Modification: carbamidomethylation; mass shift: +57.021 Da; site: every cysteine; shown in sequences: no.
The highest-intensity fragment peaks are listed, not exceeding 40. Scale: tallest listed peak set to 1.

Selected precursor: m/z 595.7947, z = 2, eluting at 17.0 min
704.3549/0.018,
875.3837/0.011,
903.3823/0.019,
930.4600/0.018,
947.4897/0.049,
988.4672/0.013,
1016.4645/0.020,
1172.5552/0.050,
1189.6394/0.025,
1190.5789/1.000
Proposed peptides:
#1 NESREESAIR - probable, 90%
Molecular formula: C46H79N17O20
Monoisotopic mass: 1189.5687 Da
Precursor mass error: +5.1 ppm
Neutral mass: 1189.575 Da
Interpreted peaks: precursor 1190.5789, y8 947.4897, b9 1016.4645, b8 903.3823, y8-NH3 930.4600, y6 704.3549, a9 988.4672, a8 875.3837

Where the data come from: Sample organism: Chryseobacterium nematophagum. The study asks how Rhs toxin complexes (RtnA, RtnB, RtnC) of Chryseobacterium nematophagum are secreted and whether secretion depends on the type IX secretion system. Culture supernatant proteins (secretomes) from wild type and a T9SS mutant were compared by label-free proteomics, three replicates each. Recorded for this sample: material: culture supernatant (secreted proteins); time: overnight culture; extract: TCA precipitation. Peptides were generated by digestion with trypsin. Note that the instrument was timsTOF HT.